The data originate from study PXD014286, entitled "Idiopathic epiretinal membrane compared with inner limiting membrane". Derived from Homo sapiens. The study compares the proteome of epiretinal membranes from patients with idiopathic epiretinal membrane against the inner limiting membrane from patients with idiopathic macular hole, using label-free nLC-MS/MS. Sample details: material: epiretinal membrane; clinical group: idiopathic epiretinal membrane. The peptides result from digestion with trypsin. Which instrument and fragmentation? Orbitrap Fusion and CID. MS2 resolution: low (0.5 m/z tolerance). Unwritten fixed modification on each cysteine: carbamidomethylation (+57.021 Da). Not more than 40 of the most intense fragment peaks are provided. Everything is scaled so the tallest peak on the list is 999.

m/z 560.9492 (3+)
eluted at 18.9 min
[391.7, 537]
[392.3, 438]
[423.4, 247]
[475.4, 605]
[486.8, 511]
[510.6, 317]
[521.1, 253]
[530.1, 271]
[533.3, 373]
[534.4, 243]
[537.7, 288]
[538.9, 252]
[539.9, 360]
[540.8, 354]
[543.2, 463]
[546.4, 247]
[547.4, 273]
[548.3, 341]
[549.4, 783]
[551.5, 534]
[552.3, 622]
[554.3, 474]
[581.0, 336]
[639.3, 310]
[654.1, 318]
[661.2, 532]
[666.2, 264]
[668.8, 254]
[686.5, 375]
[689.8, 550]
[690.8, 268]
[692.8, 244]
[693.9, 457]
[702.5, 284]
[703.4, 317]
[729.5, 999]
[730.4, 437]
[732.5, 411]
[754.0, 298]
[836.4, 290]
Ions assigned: 475.4 -> b9^2+, 661.2 -> y5, 732.5 -> y6, 533.3 -> y4, 703.4 -> b13^2+, 639.3 -> b12^2+, 754.0 -> b14^2+, 836.4 -> b8, 537.7 -> y9^2+, 423.4 -> y7^2+
Peptide: VHAENGDIIAQEQTR
Certainty: very strong
Mods: none
Intensity explained: 23%
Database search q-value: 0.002
Species: Homo sapiens
Peptide ends: one end was not made by the enzyme
Stretches of unproven order: V1-G6, D7-I8